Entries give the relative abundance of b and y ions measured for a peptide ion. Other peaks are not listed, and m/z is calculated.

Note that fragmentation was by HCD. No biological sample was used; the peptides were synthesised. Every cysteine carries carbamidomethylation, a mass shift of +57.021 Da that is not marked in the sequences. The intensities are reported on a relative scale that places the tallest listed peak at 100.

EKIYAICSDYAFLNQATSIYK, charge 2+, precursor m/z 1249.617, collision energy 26
m/z 258.145 (35.0) b2,
m/z 310.176 (59.6) y2,
m/z 371.229 (60.5) b3,
m/z 510.292 (39.9) y4,
m/z 534.292 (41.0) b4,
m/z 605.329 (49.6) b5,
m/z 611.340 (46.9) y5,
m/z 682.377 (24.7) y6,
m/z 718.413 (100.0) b6,
m/z 810.436 (15.4) y7,
m/z 878.444 (30.1) b7,
m/z 924.479 (68.8) y8,
m/z 1037.563 (59.3) y9,
m/z 1080.503 (54.4) b9,
m/z 1184.631 (79.5) y10,
m/z 1314.604 (43.9) b11,
m/z 1418.731 (33.2) y12,
m/z 1533.758 (10.4) y13,
m/z 1574.756 (12.7) b13,
m/z 1620.790 (14.3) y14,
m/z 1893.905 (10.7) y16

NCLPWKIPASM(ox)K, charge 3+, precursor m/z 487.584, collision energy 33
m/z 147.113 (7.0) y1,
m/z 275.081 (32.2) b2,
m/z 275.139 (40.9) y5^2+,
m/z 294.148 (5.5) y2,
m/z 331.681 (0.9) y6^2+,
m/z 381.180 (13.3) y3,
m/z 388.165 (22.9) b3,
m/z 395.728 (1.5) y7^2+,
m/z 400.200 (1.0) b6^2+,
m/z 452.217 (12.2) y4,
m/z 488.768 (6.3) y8^2+,
m/z 537.294 (32.7) y9^2+,
m/z 549.270 (100.0) y5,
m/z 593.836 (7.3) y10^2+,
m/z 662.354 (14.6) y6,
m/z 671.297 (3.6) b5,
m/z 673.852 (1.2) y11^2+,
m/z 790.449 (12.4) y7,
m/z 799.392 (1.6) b6,
m/z 976.528 (4.8) y8,
m/z 1073.581 (2.3) y9

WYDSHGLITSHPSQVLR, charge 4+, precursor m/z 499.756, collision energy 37
m/z 175.119 (19.3) y1,
m/z 288.203 (5.1) y2,
m/z 350.211 (23.2) y6^2+,
m/z 387.271 (6.4) y3,
m/z 418.741 (6.0) y7^2+,
m/z 433.204 (0.9) b11^3+,
m/z 462.257 (2.8) y8^2+,
m/z 482.272 (4.3) y13^3+,
m/z 511.283 (1.9) y14^3+,
m/z 512.780 (6.2) y9^2+,
m/z 515.330 (15.2) y4,
m/z 549.625 (1.1) y15^3+,
m/z 569.322 (4.7) y10^2+,
m/z 602.362 (40.8) y5,
m/z 603.980 (1.8) y16^3+,
m/z 625.864 (1.4) y11^2+,
m/z 654.375 (8.6) y12^2+,
m/z 699.415 (100.0) y6,
m/z 722.905 (1.0) y13^2+,
m/z 836.474 (7.2) y7,
m/z 923.506 (6.8) y8,
m/z 1024.553 (8.2) y9,
m/z 1137.637 (1.4) y10,
m/z 1307.743 (1.2) y12

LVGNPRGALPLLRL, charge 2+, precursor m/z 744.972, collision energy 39
m/z 132.102 (7.6) y1,
m/z 213.160 (14.0) b2,
m/z 270.181 (6.9) b3,
m/z 288.203 (5.7) y2,
m/z 384.224 (2.8) b4,
m/z 401.287 (3.2) y3,
m/z 439.764 (2.6) b9^2+,
m/z 553.364 (6.4) y10^2+,
m/z 610.385 (1.7) y11^2+,
m/z 611.424 (12.4) y5,
m/z 637.378 (2.3) b6,
m/z 679.425 (5.3) b13^2+,
m/z 688.430 (100.0) y13^2+,
m/z 724.508 (4.5) y6,
m/z 765.437 (4.4) b8,
m/z 795.545 (2.3) y7,
m/z 852.567 (14.3) y8,
m/z 878.521 (21.1) b9,
m/z 1088.657 (25.3) b11,
m/z 1201.742 (4.4) b12,
m/z 1219.763 (1.9) y11